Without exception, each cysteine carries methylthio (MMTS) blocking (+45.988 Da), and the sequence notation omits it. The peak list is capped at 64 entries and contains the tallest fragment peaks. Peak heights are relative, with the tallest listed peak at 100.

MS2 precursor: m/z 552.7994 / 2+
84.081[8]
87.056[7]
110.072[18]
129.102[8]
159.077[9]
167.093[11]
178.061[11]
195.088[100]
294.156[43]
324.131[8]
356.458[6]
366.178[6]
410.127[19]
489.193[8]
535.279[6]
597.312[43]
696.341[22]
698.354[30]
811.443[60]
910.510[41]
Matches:
#1 GHVLTPHSTR	90%
Molecular formula: C47H77N17O14
Monoisotopic mass: 1103.5836 Da
Intensity explained: 74%
Cleavages seen: 4 of 9
Protein: Protein LDB19 (LDB19, Q12502)
Taxon: Saccharomyces cerevisiae
Peak identities:
m/z 110.072: immonium H
m/z 167.093: a2
m/z 195.088: b2
m/z 294.156: b3
m/z 597.312: y5
m/z 698.354: y6
m/z 811.443: y7
m/z 910.510: y8

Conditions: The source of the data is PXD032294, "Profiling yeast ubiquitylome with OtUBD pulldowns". The sample was sourced from Saccharomyces cerevisiae. Sample details: material: whole cell lysate, affinity pulldown eluate; medium: YPD; time: mid-exponential phase. The proteins had been digested by trypsin. The mass spectrometer used for acquisition was Q Exactive.